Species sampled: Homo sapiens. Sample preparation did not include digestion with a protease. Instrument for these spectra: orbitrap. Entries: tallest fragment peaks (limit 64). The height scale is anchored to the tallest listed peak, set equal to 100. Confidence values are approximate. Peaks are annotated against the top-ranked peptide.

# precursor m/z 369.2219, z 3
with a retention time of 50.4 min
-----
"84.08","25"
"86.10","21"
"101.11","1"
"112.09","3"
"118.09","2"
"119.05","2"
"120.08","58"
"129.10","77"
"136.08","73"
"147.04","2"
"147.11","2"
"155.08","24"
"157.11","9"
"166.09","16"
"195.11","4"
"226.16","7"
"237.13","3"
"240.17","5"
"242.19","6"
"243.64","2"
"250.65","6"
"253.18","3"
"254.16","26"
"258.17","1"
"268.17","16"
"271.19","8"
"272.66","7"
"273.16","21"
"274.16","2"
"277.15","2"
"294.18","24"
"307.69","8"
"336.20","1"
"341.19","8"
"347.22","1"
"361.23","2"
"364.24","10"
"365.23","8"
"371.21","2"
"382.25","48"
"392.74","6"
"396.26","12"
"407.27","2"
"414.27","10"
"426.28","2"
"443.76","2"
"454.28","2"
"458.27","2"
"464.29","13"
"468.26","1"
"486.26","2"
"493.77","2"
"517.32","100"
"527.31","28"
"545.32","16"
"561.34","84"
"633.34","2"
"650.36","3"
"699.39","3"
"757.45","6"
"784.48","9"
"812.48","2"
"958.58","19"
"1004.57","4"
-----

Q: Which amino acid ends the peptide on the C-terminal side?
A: That is phenylalanine (F).

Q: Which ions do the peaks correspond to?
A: 166.09 y1 +F, 294.18 y2 +K, 464.29 y4 +GI, 561.34 y5 +P, 254.16 b2 +RP, 382.25 b3 +K, 545.32 b4 +Y, 273.16 b4 2+, 699.39 b6 +PG, 812.48 b7 +I, 277.15 y2-NH3, 272.66 y5-NH3 2+, 237.13 b2-NH3, 364.24 b3-H2O, 365.23 b3-NH3, 527.31 b4-H2O, 341.19 b6-H2O 2+, 517.32 a4, 784.48 a7, 155.08 int(PG), 226.16 int(PK), 242.19 int(IK), 268.17 int(PGI), 396.26 int(PGIK), 84.08 K-NH3 immonium, 86.10 L/I immonium, 101.11 K immonium, 112.09 R-NH3 immonium, 120.08 F immonium, 136.08 Y immonium

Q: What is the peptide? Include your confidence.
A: RPKYPGIKF
Estimated probability: 99%

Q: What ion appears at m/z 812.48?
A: What appears at m/z 812.48 is b7, namely the first 7 residues (RPKYPGI), charge 1+.